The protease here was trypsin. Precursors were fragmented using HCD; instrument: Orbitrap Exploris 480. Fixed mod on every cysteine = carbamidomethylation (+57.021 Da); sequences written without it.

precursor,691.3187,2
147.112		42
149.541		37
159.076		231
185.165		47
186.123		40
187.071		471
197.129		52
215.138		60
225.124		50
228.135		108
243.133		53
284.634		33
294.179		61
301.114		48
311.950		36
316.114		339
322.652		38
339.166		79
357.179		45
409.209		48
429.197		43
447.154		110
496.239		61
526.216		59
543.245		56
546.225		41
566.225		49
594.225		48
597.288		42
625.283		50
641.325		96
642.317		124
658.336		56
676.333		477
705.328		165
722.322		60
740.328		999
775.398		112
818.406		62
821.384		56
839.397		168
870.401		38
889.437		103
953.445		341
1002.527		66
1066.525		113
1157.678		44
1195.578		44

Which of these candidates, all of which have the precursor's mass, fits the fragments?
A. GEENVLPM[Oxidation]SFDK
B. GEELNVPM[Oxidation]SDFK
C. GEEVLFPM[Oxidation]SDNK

Choice B (GEELNVPM[Oxidation]SDFK). b and y ions matched in the spectrum: 9 for A, 14 for B and 5 for C.

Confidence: almost certain, 99%
Peak annotations: 147.11 -> y1; 159.08 -> a2; 187.07 -> b2; 197.13 -> internal VP; 215.14 -> internal EL-CO; 225.12 -> internal EL-H2O; 228.14 -> internal LN; 243.13 -> internal EL; 294.18 -> y2; 316.11 -> b3; 339.17 -> internal ELN-H2O; 357.18 -> internal ELN; 409.21 -> y3; 429.20 -> b4; 447.15 -> internal PM[Oxidation]SD; 496.24 -> y4; 526.22 -> b5-NH3; 543.25 -> b5; 594.23 -> internal PM[Oxidation]SDF; 625.28 -> b6-NH3; 642.32 -> b6; 676.33 -> y6-CH4SO; 740.33 -> y6; 775.40 -> y7-CH4SO; 821.38 -> y7-H2O; 839.40 -> y7; 889.44 -> y8-CH4SO; 953.45 -> y8; 1002.53 -> y9-CH4SO; 1066.53 -> y9; 1195.58 -> y10